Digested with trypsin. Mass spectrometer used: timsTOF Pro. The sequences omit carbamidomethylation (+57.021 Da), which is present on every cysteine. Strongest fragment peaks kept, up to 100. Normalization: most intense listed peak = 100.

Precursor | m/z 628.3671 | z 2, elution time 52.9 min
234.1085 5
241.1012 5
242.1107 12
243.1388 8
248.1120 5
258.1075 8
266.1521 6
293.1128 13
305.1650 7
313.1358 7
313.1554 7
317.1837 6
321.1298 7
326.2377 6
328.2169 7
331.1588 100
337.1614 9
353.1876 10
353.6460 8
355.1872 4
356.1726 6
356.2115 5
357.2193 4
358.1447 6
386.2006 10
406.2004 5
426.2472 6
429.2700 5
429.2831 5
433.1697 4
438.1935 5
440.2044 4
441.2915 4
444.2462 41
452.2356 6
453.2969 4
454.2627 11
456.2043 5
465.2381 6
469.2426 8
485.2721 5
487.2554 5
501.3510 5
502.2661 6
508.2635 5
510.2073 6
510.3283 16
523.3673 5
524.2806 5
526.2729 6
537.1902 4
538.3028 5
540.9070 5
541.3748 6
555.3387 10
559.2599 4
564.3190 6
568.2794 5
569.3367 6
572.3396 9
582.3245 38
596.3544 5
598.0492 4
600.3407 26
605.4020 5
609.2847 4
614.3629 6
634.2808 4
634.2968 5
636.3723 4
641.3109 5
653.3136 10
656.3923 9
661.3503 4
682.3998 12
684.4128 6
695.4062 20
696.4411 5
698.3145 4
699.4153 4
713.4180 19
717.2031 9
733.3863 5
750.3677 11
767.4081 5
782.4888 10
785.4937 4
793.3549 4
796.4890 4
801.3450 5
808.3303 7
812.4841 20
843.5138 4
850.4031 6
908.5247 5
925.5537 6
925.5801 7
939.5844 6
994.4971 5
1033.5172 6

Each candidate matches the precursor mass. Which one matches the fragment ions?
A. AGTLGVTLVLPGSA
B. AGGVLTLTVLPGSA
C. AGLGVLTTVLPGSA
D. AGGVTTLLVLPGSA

D - AGGVTTLLVLPGSA.

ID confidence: very high, 99%
Peaks accounted for: 331.1588 -> y4+ | 444.2462 -> y5+ | 582.3245 -> b7-H2O+ | 600.3407 -> b7+ | 695.4062 -> b8-H2O+ | 812.4841 -> b9+ | 713.4180 -> b8+ | 386.2006 -> b5+ | 572.3396 -> a7+ | 656.3923 -> y7+ | 469.2426 -> b6-H2O+ | 313.1554 -> y4-H2O+ | 925.5801 -> b10+ | 487.2554 -> b6+ | 429.2700 -> int(TTLL) | 234.1085 -> y3+